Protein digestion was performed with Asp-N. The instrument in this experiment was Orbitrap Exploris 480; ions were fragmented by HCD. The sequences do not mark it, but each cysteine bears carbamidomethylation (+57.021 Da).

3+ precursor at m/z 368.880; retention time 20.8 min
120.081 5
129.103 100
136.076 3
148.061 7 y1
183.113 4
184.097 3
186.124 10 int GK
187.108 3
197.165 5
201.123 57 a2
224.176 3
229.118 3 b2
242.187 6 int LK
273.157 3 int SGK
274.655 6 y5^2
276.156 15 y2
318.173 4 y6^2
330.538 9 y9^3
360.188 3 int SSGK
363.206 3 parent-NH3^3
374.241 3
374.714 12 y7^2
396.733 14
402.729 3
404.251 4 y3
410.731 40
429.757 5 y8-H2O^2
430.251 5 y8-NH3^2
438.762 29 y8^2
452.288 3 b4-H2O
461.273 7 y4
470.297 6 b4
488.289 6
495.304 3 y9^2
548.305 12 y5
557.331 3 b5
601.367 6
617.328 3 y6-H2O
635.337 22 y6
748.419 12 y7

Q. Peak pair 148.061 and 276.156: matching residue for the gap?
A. A residue mass of 128.095, that of lysine (K), matches the observed gap of 128.095.

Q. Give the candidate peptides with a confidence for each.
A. DLKLSSGKKE
Confidence in the match: 99%
Could also be: n/a